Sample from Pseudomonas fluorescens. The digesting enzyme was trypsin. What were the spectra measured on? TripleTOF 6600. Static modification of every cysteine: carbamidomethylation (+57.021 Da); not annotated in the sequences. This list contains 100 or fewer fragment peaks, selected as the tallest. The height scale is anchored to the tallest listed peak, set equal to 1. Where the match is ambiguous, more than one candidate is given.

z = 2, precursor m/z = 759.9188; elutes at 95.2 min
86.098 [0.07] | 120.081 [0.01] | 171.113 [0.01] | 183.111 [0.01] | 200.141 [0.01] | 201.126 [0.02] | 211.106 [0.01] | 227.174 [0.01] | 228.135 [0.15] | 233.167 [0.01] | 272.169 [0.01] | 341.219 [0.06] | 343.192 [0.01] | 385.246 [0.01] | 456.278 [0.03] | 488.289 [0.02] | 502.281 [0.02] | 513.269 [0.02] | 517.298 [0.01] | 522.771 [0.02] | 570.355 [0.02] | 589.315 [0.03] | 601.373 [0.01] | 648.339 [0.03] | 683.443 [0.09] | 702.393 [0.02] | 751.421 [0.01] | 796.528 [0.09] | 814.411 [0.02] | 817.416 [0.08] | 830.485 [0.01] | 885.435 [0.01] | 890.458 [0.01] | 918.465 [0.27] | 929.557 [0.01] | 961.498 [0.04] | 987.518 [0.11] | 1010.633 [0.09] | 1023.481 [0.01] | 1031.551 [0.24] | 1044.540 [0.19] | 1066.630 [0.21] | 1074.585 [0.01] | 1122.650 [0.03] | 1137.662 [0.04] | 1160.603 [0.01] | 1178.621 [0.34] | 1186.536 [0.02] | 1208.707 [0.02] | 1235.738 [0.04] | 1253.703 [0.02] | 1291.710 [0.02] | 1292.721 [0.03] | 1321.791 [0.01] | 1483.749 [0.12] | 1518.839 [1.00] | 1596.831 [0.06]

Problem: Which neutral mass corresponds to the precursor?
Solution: First m/z − 1.00728, then × 2: 1517.823 Da.

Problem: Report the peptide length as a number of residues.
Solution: Residues: 13.

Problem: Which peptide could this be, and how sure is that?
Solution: LNIFLTDLSHFAK
Est. probability: 0.99
Other candidates: none in contention

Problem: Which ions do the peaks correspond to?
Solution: 1518.839 (precursor+); 1178.621 (y(10)+); 918.465 (y(8)+); 1031.551 (y(9)+); 228.135 (b(2)+); 817.416 (y(7)+); 86.098 (Imm-L/I); 341.219 (b(3)+); 589.315 (y(5)+); 1292.721 (y(11)+ M+1); 488.289 (b(4)+); 201.126 (y(2)-NH3+); 702.393 (y(6)+); 1291.710 (y(11)+); 502.281 (y(4)+); 120.081 (Imm-F); 343.192 (y(6)-NH3++); 200.141 (a(2)+); 211.106 (b(2)-NH3+); 1160.603 (y(10)-H2O+); 601.373 (b(5)+)

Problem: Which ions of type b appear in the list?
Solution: b2, b3, b4 and b5.